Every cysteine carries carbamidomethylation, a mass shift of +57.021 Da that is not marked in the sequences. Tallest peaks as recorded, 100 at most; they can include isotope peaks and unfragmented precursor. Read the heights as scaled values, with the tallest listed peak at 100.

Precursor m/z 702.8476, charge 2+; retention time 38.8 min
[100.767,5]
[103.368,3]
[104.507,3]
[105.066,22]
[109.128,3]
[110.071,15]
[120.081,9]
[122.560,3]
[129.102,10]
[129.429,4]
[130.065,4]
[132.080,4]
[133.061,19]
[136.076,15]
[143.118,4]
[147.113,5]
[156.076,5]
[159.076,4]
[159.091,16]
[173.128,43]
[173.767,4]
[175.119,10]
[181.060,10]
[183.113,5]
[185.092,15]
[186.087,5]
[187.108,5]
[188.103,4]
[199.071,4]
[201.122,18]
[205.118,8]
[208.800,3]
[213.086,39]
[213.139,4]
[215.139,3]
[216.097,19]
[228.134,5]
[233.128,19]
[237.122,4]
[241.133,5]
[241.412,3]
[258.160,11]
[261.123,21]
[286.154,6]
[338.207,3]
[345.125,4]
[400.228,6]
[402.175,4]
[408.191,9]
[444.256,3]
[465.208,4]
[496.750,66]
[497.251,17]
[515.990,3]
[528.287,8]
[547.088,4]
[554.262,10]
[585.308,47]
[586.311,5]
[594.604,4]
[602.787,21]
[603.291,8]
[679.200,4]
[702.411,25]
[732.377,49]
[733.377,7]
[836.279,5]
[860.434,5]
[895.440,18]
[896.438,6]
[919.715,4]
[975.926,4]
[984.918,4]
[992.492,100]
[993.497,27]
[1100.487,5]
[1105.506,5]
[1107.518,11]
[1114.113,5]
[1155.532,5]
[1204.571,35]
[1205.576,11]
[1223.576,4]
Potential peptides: {"TVPDPYFGGAGPAR": 0.99}
Modifications: none
Calculated monoisotopic mass: 1403.6834 Da
Mass error: -1.9 ppm
Intensity explained: 67%
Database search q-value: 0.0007
Precursor neutral mass: 1403.681 Da
Order taken from the database: T1-V2, G9-A10, G11-A13
Fragment matches: {"120.081": "immonium F", "136.076": "immonium Y", "173.128": "a_2", "175.119": "y_1", "183.113": "b_2-H2O", "185.092": "int. PD-CO", "186.087": "int. GGA", "201.122": "b_2", "213.086": "int. PD", "233.128": "int. PY-CO", "261.123": "int. PY", "400.228": "y_4", "408.191": "int. PYF", "465.208": "int. PYFG", "496.750": "y_10^2+", "497.251": "y_10^2+ isotope", "528.287": "y_6", "554.262": "y_11^2+", "585.308": "y_7", "586.311": "y_7 isotope", "602.787": "y_12^2+", "603.291": "y_12^2+ isotope", "732.377": "y_8", "733.377": "y_8 isotope", "895.440": "y_9", "896.438": "y_9 isotope", "992.492": "y_10", "993.497": "y_10 isotope", "1107.518": "y_11", "1204.571": "y_12", "1205.576": "y_12 isotope"}

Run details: Species listed for the study: Homo sapiens and Mycobacterium tuberculosis H37Rv. Conditions of this sample: material: exhaled breath condensate; extract: total protein, trypsin digest. The protein sample was treated with trypsin for digestion. Acquired on Q Exactive HF-X.